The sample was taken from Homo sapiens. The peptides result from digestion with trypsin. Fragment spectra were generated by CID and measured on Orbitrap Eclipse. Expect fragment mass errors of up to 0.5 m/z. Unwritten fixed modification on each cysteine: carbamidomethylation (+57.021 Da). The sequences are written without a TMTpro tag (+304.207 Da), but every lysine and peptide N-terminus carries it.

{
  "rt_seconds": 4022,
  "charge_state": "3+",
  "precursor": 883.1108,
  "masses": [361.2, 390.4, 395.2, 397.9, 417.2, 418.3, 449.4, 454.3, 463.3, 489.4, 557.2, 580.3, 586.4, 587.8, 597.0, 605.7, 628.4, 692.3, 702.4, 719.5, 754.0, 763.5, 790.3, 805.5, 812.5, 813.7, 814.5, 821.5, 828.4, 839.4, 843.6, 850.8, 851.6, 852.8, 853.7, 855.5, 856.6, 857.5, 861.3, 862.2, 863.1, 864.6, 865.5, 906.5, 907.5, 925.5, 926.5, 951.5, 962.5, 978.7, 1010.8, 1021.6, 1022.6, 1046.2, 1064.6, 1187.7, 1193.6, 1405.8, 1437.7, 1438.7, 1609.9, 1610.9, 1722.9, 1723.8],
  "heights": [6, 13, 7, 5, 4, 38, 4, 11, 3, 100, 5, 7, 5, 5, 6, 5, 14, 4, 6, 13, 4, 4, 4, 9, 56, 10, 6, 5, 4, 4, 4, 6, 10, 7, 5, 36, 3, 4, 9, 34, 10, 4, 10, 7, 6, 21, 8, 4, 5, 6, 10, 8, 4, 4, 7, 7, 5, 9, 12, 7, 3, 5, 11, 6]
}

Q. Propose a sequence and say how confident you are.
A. DHAPSIPTSPFGDSLESSTELR
How sure: 99%

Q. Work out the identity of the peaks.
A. y3 = 417.2; b6-H2O^2 = 454.3; b6^2 = 463.3; b2 = 557.2; b3 = 628.4; y6 = 692.3; y13^2 = 719.5; b5 = 812.5; y7 = 821.5; b14^2 = 857.5; y16^2 = 862.2; b6 = 925.5; b6 M+1 = 926.5; b16^2 = 978.7; y19^2 = 1010.8; y9 = 1021.6; y20^2 = 1046.2; y11 = 1193.6; y13 = 1437.7; y13 M+1 = 1438.7; y16 = 1722.9; y16 M+1 = 1723.8

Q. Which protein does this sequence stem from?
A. Microtubule cross-linking factor 1 (MTCL1, Q9Y4B5), residues 614 to 635.

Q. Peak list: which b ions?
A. b2, b3, b5, b6, b14 and b16.

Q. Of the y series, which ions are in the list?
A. y3, y6, y7, y9, y11, y13, y16, y19 and y20.

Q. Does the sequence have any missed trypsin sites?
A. Missed sites: 0.